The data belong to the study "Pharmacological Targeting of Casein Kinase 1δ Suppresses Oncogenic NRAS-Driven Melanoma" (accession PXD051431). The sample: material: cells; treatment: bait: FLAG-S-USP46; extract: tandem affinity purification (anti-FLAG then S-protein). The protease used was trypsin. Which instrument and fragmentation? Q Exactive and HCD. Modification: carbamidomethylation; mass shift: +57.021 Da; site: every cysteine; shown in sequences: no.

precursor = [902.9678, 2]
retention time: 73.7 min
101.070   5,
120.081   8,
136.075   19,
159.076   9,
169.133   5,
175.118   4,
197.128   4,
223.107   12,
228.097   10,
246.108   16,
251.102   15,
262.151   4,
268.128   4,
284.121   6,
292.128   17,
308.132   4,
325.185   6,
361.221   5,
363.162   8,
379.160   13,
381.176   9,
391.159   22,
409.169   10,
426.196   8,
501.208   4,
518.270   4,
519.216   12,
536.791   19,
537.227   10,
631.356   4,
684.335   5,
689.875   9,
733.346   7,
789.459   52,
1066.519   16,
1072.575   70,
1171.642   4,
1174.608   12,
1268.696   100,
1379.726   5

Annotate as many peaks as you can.
175.118 -> y1 +R, 262.151 -> y2 +S, 361.221 -> y3 +V, 789.459 -> y7, 1072.575 -> y10 +PAD, 536.791 -> y10++, 1171.642 -> y11 +V, 1268.696 -> y12 +P, 159.076 -> b2 +SA, 246.108 -> b3 +S, 409.169 -> b4 +Y, 537.227 -> b5 +Q, 733.346 -> b7 +PV, 1379.726 -> y13-NH3, 689.875 -> y13-H2O++, 228.097 -> b3-H2O, 391.159 -> b4-H2O, 519.216 -> b5-H2O, 381.176 -> a4, 169.133 -> internal PV-CO, 197.128 -> internal PV, 223.107 -> internal SY-CO, 251.102 -> internal SY, 284.121 -> internal PAD, 292.128 -> internal YQ, 325.185 -> internal QPV, 379.160 -> internal SYQ, 101.070 -> immonium Q, 120.081 -> immonium F, 136.075 -> immonium Y

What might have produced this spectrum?
SASYQPVPADPFAIVSR [very high, 99%]

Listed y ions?
y1, y2, y3, y7, y10, y11 and y12.

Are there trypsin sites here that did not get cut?
Count: 0.

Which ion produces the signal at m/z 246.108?
The peak at m/z 246.108 is assigned to b3, which represents the first 3 residues (SAS), charge 1+.

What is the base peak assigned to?
Peak m/z 1268.696 -> y12: the last 12 residues (PVPADPFAIVSR), charge 1+.